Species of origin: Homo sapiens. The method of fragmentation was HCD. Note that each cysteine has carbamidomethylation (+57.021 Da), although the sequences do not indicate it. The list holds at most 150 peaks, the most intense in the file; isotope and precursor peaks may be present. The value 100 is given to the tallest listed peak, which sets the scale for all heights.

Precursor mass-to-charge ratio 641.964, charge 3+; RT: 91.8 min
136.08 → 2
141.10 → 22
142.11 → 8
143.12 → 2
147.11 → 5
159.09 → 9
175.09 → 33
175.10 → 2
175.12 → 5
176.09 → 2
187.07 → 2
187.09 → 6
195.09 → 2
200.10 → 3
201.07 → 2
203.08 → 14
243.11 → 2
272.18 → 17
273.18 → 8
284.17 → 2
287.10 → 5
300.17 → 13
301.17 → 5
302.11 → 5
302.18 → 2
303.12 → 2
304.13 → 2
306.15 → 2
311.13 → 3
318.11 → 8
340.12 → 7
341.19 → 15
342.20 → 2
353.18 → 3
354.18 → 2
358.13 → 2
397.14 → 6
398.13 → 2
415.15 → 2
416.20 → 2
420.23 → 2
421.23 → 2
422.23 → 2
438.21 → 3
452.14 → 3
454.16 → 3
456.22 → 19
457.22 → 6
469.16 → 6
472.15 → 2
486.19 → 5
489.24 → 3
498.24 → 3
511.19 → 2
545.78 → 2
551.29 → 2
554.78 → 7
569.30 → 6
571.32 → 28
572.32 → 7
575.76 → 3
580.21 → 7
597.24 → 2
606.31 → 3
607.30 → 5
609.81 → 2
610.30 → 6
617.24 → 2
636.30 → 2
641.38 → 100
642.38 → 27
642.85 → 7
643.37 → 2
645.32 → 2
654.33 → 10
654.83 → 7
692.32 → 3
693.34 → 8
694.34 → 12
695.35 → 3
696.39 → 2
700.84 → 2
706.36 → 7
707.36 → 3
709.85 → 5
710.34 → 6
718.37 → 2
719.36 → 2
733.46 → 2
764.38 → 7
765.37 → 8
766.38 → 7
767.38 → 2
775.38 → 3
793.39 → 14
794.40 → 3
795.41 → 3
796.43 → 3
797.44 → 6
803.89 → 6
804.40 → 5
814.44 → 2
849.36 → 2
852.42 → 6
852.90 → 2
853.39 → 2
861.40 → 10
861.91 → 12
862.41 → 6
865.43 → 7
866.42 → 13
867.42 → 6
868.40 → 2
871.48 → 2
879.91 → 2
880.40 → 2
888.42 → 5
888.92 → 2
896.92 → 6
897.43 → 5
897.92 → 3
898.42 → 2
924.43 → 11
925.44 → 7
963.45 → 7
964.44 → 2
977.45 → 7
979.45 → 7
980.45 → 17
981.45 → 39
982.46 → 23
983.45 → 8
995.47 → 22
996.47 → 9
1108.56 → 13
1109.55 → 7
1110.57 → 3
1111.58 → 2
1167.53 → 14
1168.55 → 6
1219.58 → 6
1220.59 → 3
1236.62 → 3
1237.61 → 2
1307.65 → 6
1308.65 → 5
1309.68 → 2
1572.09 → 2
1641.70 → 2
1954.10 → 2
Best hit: MADGNQAQLAMSHLN[+0.9840]GHK
Assignment confidence: high, 99%
Calculated mass: 1922.8727 Da; Share of listed intensity explained: 36%; Cleavages seen: 17 of 17; Organism: Homo sapiens; Residues the ladder does not order: none
Annotated peaks: y1 (147.11) | a2 (175.09) | a2+i (176.09) | AD internal (187.07) | GH internal (195.09) | QA internal (200.10) | b2 (203.08) | NQ internal (243.11) | y2 (284.17) | DGN internal (287.10) | b3 (318.11) | y3 (341.19) | y3+i (342.20) | ADGN internal (358.13) | y4-H2O (438.21) | y4 (456.22) | y4+i (457.22) | b5-NH3 (472.15) | y9-H2O²⁺ (489.24) | y9²⁺ (498.24) | y10-H2O²⁺ (545.78) | y10²⁺ (554.78) | y5 (569.30) | y11-H2O²⁺ (609.81) | y11-NH3²⁺ (610.30) | b6 (617.24) | y12-H2O²⁺ (645.32) | y12²⁺ (654.33) | y12²⁺+i (654.83) | y6 (706.36) | y6+i (707.36) | y13-NH3²⁺ (709.85) | y13-NH3²⁺+i (710.34) | y13²⁺ (718.37) | y14²⁺ (775.38) | y7 (793.39) | y7+i (794.40) | y15²⁺ (803.89) | y16-NH3²⁺ (852.90) | y16-NH3²⁺+i (853.39) | y16²⁺ (861.40) | y17-NH3²⁺ (888.42) | y17-NH3²⁺+i (888.92) | y17²⁺ (896.92) | y17²⁺+i (897.43) | y17²⁺+2i (897.92) | y17²⁺+3i (898.42) | y8 (924.43) | y8+i (925.44) | y9-H2O (977.45) | y9 (995.47) | y9+i (996.47) | y10 (1108.56) | y10+i (1109.55) | y11-NH3 (1219.58) | y11-NH3+i (1220.59) | y11 (1236.62) | y12 (1307.65) | y12+i (1308.65)